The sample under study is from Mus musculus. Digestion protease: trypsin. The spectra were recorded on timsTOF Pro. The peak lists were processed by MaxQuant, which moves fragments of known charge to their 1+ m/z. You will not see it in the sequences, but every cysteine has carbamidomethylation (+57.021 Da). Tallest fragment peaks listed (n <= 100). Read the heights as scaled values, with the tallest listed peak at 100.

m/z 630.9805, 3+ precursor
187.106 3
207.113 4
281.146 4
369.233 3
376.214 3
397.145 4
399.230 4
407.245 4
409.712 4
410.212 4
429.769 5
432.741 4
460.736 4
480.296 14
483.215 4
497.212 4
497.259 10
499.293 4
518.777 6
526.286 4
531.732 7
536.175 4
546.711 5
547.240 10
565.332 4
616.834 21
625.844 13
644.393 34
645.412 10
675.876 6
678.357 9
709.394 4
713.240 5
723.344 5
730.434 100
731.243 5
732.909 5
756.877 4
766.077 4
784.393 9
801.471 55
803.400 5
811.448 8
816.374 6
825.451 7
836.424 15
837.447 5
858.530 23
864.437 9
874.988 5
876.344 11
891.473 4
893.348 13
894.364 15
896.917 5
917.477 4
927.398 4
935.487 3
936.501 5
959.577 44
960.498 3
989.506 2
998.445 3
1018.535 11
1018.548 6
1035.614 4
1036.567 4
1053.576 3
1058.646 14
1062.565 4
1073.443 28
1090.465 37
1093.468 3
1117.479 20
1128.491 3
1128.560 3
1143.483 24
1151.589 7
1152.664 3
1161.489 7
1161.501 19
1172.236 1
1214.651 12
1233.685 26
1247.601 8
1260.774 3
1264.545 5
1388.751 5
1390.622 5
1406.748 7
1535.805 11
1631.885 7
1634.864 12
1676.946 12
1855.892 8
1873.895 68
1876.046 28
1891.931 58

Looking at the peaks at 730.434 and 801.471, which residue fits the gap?
Here the gap is 71.037, a match for alanine (A) with its residue mass of 71.037.

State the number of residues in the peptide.
Peptide length = 15 residues.

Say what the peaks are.
* 730.434 = y6
* 801.471 = y7 +A
* 565.332 = y9++ +NK(+86.04)
* 864.437 = y14++
* 876.344 = b7
* 1090.465 = b8 +K(+86.04)
* 1161.501 = b9 +A
* 816.374 = b13++
* 1073.443 = b8-NH3
* 1143.483 = b9-H2O

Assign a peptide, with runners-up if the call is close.
* YSQHDMNK(+86.04)ALDLELK	strong

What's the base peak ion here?
The peak at m/z 730.434 is assigned to y6, which represents the last 6 residues (LDLELK), charge 1+.

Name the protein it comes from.
Annexin A1 (Anxa1, P10107), residues 243 to 257.

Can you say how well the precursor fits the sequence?
The computed m/z is 630.9804; the error is therefore +0.2 ppm.

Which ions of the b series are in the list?
b7, b8, b9 and b13.